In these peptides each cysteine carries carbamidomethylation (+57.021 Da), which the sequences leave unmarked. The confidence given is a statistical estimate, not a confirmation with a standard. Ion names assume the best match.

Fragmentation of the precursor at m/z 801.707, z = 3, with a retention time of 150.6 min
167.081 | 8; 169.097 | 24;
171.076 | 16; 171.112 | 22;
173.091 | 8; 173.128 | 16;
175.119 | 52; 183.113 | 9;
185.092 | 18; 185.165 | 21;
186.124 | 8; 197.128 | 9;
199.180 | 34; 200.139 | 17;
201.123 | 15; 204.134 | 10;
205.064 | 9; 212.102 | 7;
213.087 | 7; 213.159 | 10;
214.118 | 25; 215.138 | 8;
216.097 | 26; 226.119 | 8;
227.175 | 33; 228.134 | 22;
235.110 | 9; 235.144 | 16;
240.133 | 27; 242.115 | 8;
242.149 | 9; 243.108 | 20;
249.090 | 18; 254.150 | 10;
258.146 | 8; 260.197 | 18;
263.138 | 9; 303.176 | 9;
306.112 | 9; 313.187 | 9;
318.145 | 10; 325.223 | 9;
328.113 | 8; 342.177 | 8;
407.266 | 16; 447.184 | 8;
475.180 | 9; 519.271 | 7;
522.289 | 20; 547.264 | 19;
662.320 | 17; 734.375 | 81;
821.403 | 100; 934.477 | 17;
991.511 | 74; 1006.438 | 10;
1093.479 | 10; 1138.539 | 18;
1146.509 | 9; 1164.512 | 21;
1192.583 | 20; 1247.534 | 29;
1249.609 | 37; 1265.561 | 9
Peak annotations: 260.197 is y2 +LK, 407.266 is y3 +F, 204.134 is y3++, 522.289 is y4 +D, 734.375 is y6 +PD, 821.403 is y7 +S, 934.477 is y8 +L, 991.511 is y9 +G, 1138.539 is y10 +M(ox), 263.138 is b2 +VY, 547.264 is b4 +FH, 1006.438 is b8, 1093.479 is b9 +S, 1164.512 is b10 +A, 1265.561 is b11 +T, 1146.509 is b10-H2O, 1247.534 is b11-H2O, 235.144 is a2, 519.271 is a4, 167.081 is int. SP-H2O, 171.112 is int. GL, 173.091 is int. AT, 173.128 is int. LS-CO, 183.113 is int. LS-H2O, 185.092 is int. SP, 201.123 is int. LS, 205.064 is int. M(ox)G, 213.087 is int. PD, 216.097 is int. TN, 240.133 is int. GLS-H2O, 249.090 is int. M(ox)T, 258.146 is int. GLS, 306.112 is int. TM(ox)G, 318.145 is int. M(ox)GL, 328.113 is int. PDD, 475.180 is int. PDDF
Top hit: VYFHPM(ox)TNSATM(ox)GLSPDDFLK - 99%
Elemental formula: C107H159N25O34S2
Backbone bonds with an ion: 13 of 20
From protein: PrdX deacylase domain-containing protein 1 (LOC100230549, H0Z9L0)
Precursor neutral mass: 2402.099 Da
Order not shown by the fragments: V1-Y2, F3-H4, P5-N8, P16-D17, L20-K21

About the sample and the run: The sample was prepared from Taeniopygia guttata. The study characterises the germline-restricted chromosome (GRC) of the zebra finch and tests whether GRC-linked gene paralogs are translated. Testes from seven males and ovaries from two females were analysed by gel-fractionated shotgun proteomics, searching for peptides specific to GRC-linked versus autosomal paralogs. Experimental condition: run type: fraction series; extract: RIPA buffer protein extract, SDS-PAGE in-gel tryptic digest. The protein sample was treated with trypsin for digestion. MS2 spectra: HCD, acquired on Q Exactive.